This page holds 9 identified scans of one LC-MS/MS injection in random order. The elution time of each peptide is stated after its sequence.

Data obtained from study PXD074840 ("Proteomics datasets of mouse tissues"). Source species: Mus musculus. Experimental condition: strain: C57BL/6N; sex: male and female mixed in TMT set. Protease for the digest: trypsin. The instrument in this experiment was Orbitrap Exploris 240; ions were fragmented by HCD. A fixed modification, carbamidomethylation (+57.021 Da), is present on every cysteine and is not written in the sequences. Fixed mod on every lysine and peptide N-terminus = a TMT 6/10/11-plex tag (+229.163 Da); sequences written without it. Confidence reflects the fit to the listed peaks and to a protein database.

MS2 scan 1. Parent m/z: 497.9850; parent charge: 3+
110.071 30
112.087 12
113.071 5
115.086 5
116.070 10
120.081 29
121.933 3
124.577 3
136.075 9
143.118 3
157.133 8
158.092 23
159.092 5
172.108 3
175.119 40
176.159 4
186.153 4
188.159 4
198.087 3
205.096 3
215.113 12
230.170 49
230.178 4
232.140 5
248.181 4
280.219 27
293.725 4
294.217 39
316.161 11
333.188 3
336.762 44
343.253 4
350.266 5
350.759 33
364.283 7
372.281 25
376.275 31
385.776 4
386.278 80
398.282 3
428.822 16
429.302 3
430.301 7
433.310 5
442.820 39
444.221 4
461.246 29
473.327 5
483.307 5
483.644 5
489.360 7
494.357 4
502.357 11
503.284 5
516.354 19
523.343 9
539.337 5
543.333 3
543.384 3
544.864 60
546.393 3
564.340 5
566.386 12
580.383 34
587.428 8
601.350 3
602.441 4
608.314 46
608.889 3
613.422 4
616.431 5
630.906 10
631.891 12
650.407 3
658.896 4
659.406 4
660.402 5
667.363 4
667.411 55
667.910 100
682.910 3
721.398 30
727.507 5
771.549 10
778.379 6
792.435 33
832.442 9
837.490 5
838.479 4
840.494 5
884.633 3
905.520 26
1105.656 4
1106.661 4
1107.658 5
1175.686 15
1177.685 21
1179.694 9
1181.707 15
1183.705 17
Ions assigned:
- y1, 175.12
- y2, 232.14
- y3, 333.19
- y5, 461.25
- y6, 608.31
- y7, 721.40
- y8, 792.44
- y9, 905.52
- b1, 587.43
- b1^2, 294.22
- b2^2, 350.76
- b3, 771.55
- b3^2, 386.28
- b4, 884.63
- b4^2, 442.82
- b5^2, 516.35
- b6^2, 544.86
- b7^2, 580.38
- b8^2, 630.91
- y1-17, 158.09
- y2-17, 215.11
- y3-17, 316.16
- y5-17, 444.22
- b9-18^2, 650.41
- internal-FG, 205.10
- immonium R-17, 112.09
- immonium F, 120.08
- cleaved tag, 230.17
First choice: KIAIFGATGR (0.99)
RT (min): 46.7

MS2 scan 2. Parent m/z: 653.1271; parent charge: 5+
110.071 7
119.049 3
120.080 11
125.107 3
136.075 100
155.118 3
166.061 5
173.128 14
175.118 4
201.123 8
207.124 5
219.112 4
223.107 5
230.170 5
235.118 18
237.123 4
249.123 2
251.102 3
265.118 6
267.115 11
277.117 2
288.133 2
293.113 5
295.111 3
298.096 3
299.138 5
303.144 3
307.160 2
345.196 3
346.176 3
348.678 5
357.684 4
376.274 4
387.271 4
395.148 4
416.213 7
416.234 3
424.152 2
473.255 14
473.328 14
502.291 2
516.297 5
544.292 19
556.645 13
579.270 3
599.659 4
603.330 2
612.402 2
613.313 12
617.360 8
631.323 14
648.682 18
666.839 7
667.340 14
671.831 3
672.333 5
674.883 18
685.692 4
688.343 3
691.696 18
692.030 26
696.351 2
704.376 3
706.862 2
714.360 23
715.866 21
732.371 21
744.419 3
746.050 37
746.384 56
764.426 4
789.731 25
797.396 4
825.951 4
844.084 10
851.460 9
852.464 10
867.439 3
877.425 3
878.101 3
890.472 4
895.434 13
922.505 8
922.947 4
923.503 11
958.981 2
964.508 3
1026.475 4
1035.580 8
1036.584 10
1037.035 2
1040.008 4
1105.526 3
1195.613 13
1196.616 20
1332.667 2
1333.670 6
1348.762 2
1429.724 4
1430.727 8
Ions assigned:
- y1, 376.27
- y2, 473.33
- y10, 1348.76
- y10^2, 674.88
- y11^3, 502.29
- y12^3, 556.65
- y13^3, 599.66
- y14^3, 648.68
- y15^2, 1037.04
- y15^3, 691.70
- y16^3, 746.05
- y17^3, 789.73
- y18^3, 844.08
- b1, 345.20
- b2, 416.23
- b3, 473.26
- b4, 544.29
- b5, 631.32
- b6, 732.37
- b7, 895.43
- b8, 1026.48
- y3-17, 612.40
- y11-17^2, 744.42
- y12-17^2, 825.95
- y13-17^2, 890.47
- b5-18, 613.31
- b6-18, 714.36
- b7-18, 877.43
- a4, 516.30
- a5, 603.33
- a6, 704.38
- a7, 867.44
- internal-TY-28, 237.12
- internal-EF-28, 249.12
- internal-TY, 265.12
- internal-YM-28, 267.12
- internal-EF, 277.12
- internal-YE, 293.11
- internal-YM, 295.11
- internal-MYE, 424.15
- immonium F, 120.08
- immonium Y, 136.08
- cleaved tag, 230.17
- y15^3 M+1, 692.03
- y16^3 M+1, 746.38
First choice: DAGASTYMYEFEYRPSFVSAMRPK (0.99)
RT (min): 60.2

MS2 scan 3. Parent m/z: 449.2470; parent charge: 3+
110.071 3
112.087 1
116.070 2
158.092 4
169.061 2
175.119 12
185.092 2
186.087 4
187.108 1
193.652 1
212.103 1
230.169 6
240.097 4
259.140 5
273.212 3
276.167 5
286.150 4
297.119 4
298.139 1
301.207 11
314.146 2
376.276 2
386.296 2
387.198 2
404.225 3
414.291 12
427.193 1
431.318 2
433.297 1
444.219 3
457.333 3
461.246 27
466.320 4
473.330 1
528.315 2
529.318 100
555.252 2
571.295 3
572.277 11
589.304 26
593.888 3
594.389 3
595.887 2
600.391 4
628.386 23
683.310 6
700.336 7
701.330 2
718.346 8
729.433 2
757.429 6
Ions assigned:
- y1, 175.12
- y2, 276.17
- y3, 404.23
- y4, 461.25
- y5, 589.30
- y6, 718.35
- b1, 301.21
- b2, 414.29
- b3, 529.32
- b4, 628.39
- b5, 757.43
- y1-17, 158.09
- y2-17, 259.14
- y3-17, 387.20
- y4-17, 444.22
- y5-18, 571.30
- y5-17, 572.28
- y5-18^2, 286.15
- y6-18, 700.34
- a1, 273.21
- a2, 386.30
- a4, 600.39
- a5, 729.43
- internal-QG, 186.09
- internal-QGQ, 314.15
- immonium R-17, 112.09
- cleaved tag, 230.17
First choice: AIDVEQGQTR (0.99)
RT (min): 27.5

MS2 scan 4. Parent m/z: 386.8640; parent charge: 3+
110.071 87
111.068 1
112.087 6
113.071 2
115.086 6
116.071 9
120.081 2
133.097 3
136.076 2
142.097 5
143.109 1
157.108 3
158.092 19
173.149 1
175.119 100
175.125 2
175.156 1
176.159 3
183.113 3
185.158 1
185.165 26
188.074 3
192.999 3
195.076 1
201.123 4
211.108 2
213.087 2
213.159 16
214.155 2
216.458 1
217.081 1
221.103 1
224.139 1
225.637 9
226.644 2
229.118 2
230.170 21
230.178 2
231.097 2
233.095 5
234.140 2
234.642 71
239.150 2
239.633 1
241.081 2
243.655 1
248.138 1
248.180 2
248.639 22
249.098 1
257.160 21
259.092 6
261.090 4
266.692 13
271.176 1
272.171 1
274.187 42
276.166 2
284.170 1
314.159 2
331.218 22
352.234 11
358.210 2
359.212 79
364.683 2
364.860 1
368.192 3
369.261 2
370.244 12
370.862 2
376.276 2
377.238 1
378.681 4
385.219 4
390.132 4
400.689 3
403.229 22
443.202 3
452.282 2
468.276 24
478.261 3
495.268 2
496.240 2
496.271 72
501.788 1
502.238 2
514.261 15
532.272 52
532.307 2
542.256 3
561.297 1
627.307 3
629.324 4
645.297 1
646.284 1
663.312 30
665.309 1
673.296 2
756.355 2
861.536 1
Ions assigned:
- y1, 175.12
- y2, 274.19
- y3, 403.23
- y4, 532.27
- y5, 663.31
- y6^2, 400.69
- b1, 359.21
- b2, 496.27
- b2^2, 248.64
- b3, 627.31
- b3^2, 314.16
- b4, 756.36
- b4^2, 378.68
- b5^2, 443.20
- y1-18, 157.11
- y1-17, 158.09
- y2-17, 257.16
- y3-18, 385.22
- y4-18, 514.26
- y5-18, 645.30
- y5-17, 646.28
- b2-18, 478.26
- b2-18^2, 239.63
- a1, 331.22
- a2, 468.28
- internal-EV-28, 201.12
- internal-EV-18, 211.11
- internal-EV, 229.12
- internal-EE-28, 231.10
- internal-ME-28, 233.10
- internal-EE-18, 241.08
- internal-EE, 259.09
- internal-ME, 261.09
- internal-MEE, 390.13
- immonium H, 110.07
- immonium R-17, 112.09
- cleaved tag, 230.17
First choice: EHMEEVR (0.99)
RT (min): 17.8

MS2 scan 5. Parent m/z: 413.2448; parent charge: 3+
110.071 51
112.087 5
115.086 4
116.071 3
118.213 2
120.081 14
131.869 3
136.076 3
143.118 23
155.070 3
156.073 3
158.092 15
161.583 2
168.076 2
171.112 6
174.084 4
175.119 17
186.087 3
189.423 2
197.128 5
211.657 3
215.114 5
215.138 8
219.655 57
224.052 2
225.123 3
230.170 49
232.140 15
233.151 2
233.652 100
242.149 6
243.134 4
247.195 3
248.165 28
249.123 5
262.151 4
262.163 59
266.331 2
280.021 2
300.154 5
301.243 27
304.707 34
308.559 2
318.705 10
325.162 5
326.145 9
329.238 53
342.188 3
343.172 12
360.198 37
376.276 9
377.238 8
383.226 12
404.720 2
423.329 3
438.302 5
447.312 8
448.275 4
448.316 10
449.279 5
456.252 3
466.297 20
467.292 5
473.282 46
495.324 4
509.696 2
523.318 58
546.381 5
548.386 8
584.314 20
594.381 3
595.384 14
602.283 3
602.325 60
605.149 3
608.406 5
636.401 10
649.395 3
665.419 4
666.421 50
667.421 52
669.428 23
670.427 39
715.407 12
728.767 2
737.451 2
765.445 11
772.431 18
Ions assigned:
- y1, 175.12
- y2, 232.14
- y3, 360.20
- y4, 473.28
- y5, 602.33
- y6, 715.41
- y7, 772.43
- b1, 329.24
- b2, 466.30
- b2^2, 233.65
- b3, 523.32
- b3^2, 262.16
- b4, 636.40
- b4^2, 318.71
- b5, 765.45
- b5^2, 383.23
- y1-17, 158.09
- y2-17, 215.11
- y3-18, 342.19
- y3-17, 343.17
- y4-17, 456.25
- y5-18, 584.31
- a1, 301.24
- a2, 438.30
- a3, 495.32
- a4, 608.41
- a5, 737.45
- internal-GL-28, 143.12
- internal-GL, 171.11
- internal-QG, 186.09
- internal-LE-28, 215.14
- internal-LE-18, 225.12
- internal-IQ, 242.15
- internal-LE, 243.13
- internal-GLE, 300.15
- immonium H, 110.07
- immonium R-17, 112.09
- cleaved tag, 230.17
First choice: VHGLEIQGR (0.99)
RT (min): 31.4

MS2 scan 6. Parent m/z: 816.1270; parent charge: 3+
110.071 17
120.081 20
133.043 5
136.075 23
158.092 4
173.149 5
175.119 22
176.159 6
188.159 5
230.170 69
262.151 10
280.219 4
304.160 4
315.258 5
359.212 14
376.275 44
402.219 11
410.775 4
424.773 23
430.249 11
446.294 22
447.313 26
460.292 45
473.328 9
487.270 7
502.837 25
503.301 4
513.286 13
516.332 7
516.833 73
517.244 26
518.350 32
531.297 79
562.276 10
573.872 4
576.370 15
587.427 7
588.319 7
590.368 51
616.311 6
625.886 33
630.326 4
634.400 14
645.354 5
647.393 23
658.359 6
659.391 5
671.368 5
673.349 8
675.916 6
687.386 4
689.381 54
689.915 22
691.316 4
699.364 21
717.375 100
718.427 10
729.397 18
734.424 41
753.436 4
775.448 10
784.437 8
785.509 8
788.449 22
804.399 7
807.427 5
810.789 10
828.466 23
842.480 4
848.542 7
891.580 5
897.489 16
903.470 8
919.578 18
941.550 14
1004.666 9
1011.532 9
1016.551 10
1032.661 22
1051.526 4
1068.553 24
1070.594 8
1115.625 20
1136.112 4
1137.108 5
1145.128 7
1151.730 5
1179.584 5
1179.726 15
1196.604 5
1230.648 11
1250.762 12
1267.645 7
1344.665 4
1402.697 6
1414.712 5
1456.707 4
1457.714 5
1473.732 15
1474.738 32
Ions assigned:
- y1, 376.28
- y2, 447.31
- y3, 518.35
- y4, 647.39
- y5, 734.42
- y6, 897.49
- y7, 1011.53
- y8, 1068.55
- y9, 1196.60
- y10, 1267.65
- y11, 1414.71
- b1, 587.43
- b3, 848.54
- b3^2, 424.77
- b4, 919.58
- b4^2, 460.29
- b5, 1032.66
- b5^2, 516.83
- b6, 1179.73
- b6^2, 590.37
- b7, 1250.76
- b7^2, 625.89
- b8^2, 689.92
- b9^2, 718.43
- b10^2, 775.45
- y8-17, 1051.53
- y9-17, 1179.58
- a4, 891.58
- a5, 1004.67
- a6, 1151.73
- immonium F, 120.08
- immonium Y, 136.08
- cleaved tag, 230.17
First choice: KFNALFAQGNYSEAAK (0.99)
RT (min): 53.4

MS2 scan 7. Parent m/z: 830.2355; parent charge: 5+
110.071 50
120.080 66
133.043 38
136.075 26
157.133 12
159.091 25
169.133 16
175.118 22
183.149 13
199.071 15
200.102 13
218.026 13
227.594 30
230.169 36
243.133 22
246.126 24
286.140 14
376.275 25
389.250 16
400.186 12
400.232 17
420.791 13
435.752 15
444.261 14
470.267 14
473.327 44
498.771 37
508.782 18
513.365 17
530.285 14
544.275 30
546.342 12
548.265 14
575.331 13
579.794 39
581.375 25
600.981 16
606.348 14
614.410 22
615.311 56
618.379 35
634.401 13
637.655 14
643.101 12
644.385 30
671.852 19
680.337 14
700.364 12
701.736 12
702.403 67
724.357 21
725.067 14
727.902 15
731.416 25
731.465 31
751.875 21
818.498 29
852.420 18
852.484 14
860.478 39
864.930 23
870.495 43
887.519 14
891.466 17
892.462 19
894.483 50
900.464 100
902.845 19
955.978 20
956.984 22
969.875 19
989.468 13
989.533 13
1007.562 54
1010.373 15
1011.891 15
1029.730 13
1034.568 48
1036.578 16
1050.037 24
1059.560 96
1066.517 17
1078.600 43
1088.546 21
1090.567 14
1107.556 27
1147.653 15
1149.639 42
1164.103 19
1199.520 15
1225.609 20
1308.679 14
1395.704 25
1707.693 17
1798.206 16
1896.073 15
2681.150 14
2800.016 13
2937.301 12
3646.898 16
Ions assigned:
- y1, 175.12
- y3, 389.25
- y6, 724.36
- y7, 852.42
- y8, 989.47
- y9, 1088.55
- y10, 1225.61
- y12, 1395.70
- y16^2, 900.46
- y19^2, 1050.04
- y19^3, 700.36
- y20^2, 1107.56
- y21^2, 1164.10
- b3, 618.38
- b4, 731.47
- b5, 818.50
- b7, 1034.57
- b8, 1147.65
- y5-17, 544.28
- y16-18^2, 891.47
- y17-18^2, 955.98
- b6-18, 887.52
- internal-IDG, 286.14
- internal-PGLHGL, 575.33
- immonium H, 110.07
- immonium F, 120.08
- immonium C(cam), 133.04
- immonium Y, 136.08
- cleaved tag, 230.17
First choice: FLQLSSELCLIEGTIDGLEPGLHGLHVHQYGDLTR (0.99)
Probable co-eluting peptide: MLVEPACGAALAAIYSGILWR/3 at m/z 831.12, with y5 644.39, b4 702.40, y6 731.42, b6 870.50, y7 894.48, y8 1007.56, y9 1078.60, y10 1149.64
RT (min): 90.8

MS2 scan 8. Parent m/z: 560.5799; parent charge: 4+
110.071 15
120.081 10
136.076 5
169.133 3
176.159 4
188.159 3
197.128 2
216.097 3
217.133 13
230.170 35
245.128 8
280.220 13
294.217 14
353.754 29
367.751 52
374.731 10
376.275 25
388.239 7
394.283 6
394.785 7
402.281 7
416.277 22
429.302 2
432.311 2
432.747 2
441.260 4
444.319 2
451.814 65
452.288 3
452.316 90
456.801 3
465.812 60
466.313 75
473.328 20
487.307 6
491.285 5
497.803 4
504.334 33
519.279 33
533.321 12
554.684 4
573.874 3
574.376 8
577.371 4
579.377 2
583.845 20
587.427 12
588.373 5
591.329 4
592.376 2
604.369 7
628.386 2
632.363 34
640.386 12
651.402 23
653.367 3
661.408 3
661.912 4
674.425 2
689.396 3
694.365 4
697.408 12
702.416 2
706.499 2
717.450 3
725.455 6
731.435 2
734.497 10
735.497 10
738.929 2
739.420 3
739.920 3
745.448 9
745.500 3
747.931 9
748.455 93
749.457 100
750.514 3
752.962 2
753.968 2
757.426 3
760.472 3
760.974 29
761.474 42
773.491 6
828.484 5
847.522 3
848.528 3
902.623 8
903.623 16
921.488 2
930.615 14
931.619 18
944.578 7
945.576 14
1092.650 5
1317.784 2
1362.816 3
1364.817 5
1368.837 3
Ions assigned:
- y1, 376.28
- y2, 473.33
- y5^2, 441.26
- y6^2, 497.80
- y7^2, 533.32
- y8^2, 583.85
- y9^2, 640.39
- y10^2, 697.41
- y11^2, 747.93
- b2, 388.24
- b3, 519.28
- b4, 632.36
- b5, 745.45
- y5-17^2, 432.75
- y11-18^2, 738.93
- b6-18, 828.48
- b12-18^2, 739.42
- b12-17^2, 739.92
- a3, 491.29
- a4, 604.37
- a5, 717.45
- immonium H, 110.07
- cleaved tag, 230.17
First choice: GTMILTNLTALHRDPK (0.99)
Probable co-eluting peptide: KFPVPFQK/3 at m/z 560.03, with y2 504.33, y3 651.40, b2 734.50, y4 748.46, y5 847.52, b4 930.62, y6 944.58
RT (min): 52.8

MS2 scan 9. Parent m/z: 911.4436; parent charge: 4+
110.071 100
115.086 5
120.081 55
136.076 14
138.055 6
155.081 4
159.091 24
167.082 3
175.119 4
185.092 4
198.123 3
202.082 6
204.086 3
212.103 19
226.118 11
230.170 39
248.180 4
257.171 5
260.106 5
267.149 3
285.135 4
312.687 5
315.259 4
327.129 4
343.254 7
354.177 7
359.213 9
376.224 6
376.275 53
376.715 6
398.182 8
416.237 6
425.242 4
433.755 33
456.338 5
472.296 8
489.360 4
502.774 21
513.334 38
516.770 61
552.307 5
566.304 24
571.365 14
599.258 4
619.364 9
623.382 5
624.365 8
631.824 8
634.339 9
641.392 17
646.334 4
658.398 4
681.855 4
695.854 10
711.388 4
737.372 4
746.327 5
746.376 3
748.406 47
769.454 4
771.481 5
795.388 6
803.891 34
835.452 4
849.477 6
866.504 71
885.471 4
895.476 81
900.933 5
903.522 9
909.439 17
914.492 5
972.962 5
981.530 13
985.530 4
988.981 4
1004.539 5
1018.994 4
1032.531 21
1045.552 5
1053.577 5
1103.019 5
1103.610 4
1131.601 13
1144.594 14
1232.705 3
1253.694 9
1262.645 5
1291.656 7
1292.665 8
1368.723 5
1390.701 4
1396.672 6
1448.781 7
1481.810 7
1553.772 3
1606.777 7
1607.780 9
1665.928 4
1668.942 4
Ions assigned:
- y1, 376.28
- y2, 513.33
- y2^2, 257.17
- y3, 641.39
- y4, 769.45
- y5, 866.50
- y5^2, 433.76
- y6, 981.53
- y7, 1144.59
- y8, 1291.66
- y8^2, 646.33
- y14^2, 1018.99
- b1, 359.21
- b2, 472.30
- b3, 619.36
- b4, 748.41
- b5, 895.48
- b6, 1032.53
- b6^2, 516.77
- b7, 1131.60
- b7^2, 566.30
- b8, 1262.65
- b8^2, 631.82
- b9, 1390.70
- b9^2, 695.85
- b10^2, 746.38
- b11, 1606.78
- b11^2, 803.89
- b13^2, 909.44
- b16^2, 1103.02
- y3-18, 623.38
- y3-17, 624.37
- y3-17^2, 312.69
- y4-17^2, 376.72
- y5-17, 849.48
- y5-17^2, 425.24
- b10-18^2, 737.37
- b13-17^2, 900.93
- a6, 1004.54
- a7, 1103.61
- internal-PQ-28, 198.12
- internal-SN, 202.08
- internal-PN, 212.10
- internal-PQ, 226.12
- internal-MQ, 260.11
- internal-FH, 285.14
- internal-DPN, 327.13
- internal-PQQ, 354.18
- internal-PNW, 398.18
- internal-PNWSN, 599.26
- internal-PNWSNF, 746.33
- immonium H, 110.07
- immonium F, 120.08
- immonium Y, 136.08
- immonium W, 159.09
- cleaved tag, 230.17
- y8 M+1, 1292.67
- b11 M+1, 1607.78
First choice: ELFEFHVMQTDPNWSNFFYDPQQHK (0.99)
RT (min): 75.7